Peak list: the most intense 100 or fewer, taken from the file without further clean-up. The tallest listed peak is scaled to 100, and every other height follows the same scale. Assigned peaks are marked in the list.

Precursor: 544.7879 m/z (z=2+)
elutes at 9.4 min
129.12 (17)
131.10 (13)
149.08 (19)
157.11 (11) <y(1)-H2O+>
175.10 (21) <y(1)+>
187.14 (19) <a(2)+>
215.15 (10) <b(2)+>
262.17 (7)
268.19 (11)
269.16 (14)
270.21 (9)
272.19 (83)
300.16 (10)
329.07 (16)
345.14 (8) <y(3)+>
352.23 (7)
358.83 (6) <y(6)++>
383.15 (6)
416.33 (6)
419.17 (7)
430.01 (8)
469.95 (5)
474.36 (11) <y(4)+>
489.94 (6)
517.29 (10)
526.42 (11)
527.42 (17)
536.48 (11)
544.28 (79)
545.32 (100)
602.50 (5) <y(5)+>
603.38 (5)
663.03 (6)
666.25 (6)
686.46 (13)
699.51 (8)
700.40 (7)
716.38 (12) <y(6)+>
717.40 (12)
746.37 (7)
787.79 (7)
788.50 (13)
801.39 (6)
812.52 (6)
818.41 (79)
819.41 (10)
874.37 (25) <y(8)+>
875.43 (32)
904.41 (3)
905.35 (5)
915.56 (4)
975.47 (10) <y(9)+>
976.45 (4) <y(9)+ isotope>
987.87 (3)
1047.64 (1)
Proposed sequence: LTSANQEIGR, probability 99%
Modified residues: none
Formula: C44H77N15O17
Error: -0.9 ppm
Matched intensity: 17%
Backbone bonds with an ion: 7 of 9
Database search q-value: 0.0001
Protein: Family with sequence similarity 184, member A (Fam184a, E9PW83)
Location: 548-557
Species: Mus musculus
Order not shown by the fragments: S3-A4, I8-G9

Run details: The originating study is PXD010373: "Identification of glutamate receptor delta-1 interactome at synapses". This sample is of Mus musculus origin. Experimental condition: strain: Swiss; material: brain synaptic membrane fraction; time: postnatal day 15; extract: immunoprecipitation, on-bead tryptic digest. The sample was digested using trypsin. For these measurements the instrument was Orbitrap Fusion Lumos and fragmentation was done by HCD. MS2 resolution: low (0.5 m/z tolerance).